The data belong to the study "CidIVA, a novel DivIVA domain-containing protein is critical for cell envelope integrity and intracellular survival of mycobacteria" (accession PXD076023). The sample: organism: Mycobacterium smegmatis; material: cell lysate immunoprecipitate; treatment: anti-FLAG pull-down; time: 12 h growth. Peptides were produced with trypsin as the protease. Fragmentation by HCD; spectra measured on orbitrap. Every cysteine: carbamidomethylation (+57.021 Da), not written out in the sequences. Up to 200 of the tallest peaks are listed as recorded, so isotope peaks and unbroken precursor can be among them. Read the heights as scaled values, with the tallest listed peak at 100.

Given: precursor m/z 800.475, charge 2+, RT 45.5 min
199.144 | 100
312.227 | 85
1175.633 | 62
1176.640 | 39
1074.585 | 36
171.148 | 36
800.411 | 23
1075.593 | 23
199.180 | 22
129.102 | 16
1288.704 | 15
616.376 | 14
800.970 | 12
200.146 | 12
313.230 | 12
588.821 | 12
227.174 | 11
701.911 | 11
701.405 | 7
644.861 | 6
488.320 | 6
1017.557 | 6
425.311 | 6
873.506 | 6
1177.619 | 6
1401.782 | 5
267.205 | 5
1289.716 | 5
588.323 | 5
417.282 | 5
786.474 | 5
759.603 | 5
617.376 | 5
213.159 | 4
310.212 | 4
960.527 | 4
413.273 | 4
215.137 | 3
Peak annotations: 417.282 [y4], 488.320 [y5 +A], 616.376 [y7 +GA], 786.474 [y9 +GI], 873.506 [y10 +S], 1017.557 [y12 +GS], 1074.585 [y13 +G], 1175.633 [y14 +T], 588.323 [y14^2], 1288.704 [y15 +I], 644.861 [y15^2], 1401.782 [y16 +L], 701.405 [y16^2], 199.144 [b2 +VV], 312.227 [b3 +L], 425.311 [b4 +I], 129.102 [y1-H2O], 171.148 [a2], 199.180 [internal LI-CO], 213.159 [internal VL], 215.137 [internal IT], 227.174 [internal LI], 200.146 [b2 13C], 313.230 [b3 13C], 617.376 [y7 13C], 1075.593 [y13 13C], 1176.640 [y14 13C], 1289.716 [y15 13C]
Best match: VVLITGGSSGIGAAAAKK (confident, 99%)
Mods: none | Bonds covered: 10 of 17 | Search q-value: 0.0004 | Measured neutral mass: 1598.935 Da | Order not fixed by the main ion series: G7-S8, G10-I11, G12-A13, A15-K18